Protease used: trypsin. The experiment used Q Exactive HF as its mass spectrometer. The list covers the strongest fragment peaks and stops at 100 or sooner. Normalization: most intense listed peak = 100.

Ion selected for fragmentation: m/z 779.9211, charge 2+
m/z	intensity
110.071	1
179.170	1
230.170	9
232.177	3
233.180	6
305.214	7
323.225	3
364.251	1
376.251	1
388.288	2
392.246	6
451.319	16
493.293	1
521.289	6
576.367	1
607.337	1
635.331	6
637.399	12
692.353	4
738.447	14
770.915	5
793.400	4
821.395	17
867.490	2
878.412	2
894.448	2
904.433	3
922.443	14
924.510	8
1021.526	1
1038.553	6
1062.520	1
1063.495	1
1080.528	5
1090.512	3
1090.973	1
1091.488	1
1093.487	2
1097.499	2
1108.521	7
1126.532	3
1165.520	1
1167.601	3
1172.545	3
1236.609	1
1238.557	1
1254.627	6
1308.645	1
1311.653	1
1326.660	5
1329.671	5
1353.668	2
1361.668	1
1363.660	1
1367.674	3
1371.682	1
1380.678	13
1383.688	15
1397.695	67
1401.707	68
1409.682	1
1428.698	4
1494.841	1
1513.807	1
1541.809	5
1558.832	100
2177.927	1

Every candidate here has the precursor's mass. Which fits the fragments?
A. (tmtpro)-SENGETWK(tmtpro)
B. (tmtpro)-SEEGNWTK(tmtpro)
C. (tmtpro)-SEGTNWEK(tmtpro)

Select A ((tmtpro)-SENGETWK(tmtpro)). Matched b and y ions per candidate: 14 for A, 8 for B and 7 for C.

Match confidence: near certain, 99%
Matched peaks: 451.32 (y1+), 637.40 (y2+), 738.45 (y3+), 867.49 (y4+), 924.51 (y5+), 1038.55 (y6+), 1167.60 (y7+), 392.25 (b1+), 521.29 (b2+), 635.33 (b3+), 692.35 (b4+), 821.40 (b5+), 922.44 (b6+), 1108.52 (b7+), 1021.53 (y6-NH3+), 904.43 (b6-H2O+), 1090.51 (b7-H2O+), 1091.49 (b7-NH3+), 364.25 (a1+), 493.29 (a2+), 607.34 (a3+), 793.40 (a5+), 894.45 (a6+), 1080.53 (a7+), 770.92 (prec-H2O++), 1558.83 (prec+), 305.21 (intact tag)